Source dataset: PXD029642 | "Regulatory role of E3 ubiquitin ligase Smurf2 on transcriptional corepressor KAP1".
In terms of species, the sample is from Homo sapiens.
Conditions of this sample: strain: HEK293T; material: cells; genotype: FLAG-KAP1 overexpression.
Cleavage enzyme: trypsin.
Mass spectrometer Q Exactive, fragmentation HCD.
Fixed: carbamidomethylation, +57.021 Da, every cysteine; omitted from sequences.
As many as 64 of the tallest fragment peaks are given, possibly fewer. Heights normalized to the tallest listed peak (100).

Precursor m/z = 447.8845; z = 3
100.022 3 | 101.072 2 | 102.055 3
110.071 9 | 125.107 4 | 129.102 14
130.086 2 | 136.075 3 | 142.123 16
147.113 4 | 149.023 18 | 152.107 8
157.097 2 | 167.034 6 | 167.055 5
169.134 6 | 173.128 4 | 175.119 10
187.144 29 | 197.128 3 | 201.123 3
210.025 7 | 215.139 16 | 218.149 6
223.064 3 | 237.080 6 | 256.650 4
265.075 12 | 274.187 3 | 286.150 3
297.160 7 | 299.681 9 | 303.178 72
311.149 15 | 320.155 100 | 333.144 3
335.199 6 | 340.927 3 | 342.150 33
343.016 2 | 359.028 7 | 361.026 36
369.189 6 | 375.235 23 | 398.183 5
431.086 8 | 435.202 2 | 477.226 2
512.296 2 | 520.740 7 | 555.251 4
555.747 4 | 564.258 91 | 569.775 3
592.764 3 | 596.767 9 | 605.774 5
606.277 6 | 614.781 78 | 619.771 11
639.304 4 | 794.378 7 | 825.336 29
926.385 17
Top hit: LTSSTDRYDQR (0.99)
Calculated monoisotopic mass: 1340.6321 Da
Mass error: -0.3 ppm
Share of listed intensity explained: 41%
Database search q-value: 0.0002
Protein match: Zinc finger protein 320 (ZNF320, A2RRD8)
Precursor neutral mass: 1340.632 Da
Stretches of unproven order: T5-D6, R7-D9
Assigned peaks:
101.07  immonium Q
136.08  immonium Y
175.12  y1
187.14  a2
197.13  b2-18
215.14  b2
286.15  y2-17
303.18  y2
369.19  y5^2
435.20  int DRY
477.23  y7^2
520.74  y8^2
555.25  y9-18^2
555.75  y9-17^2
564.26  y9^2
605.77  y10-18^2
606.28  y10-18^2+i
614.78  y10^2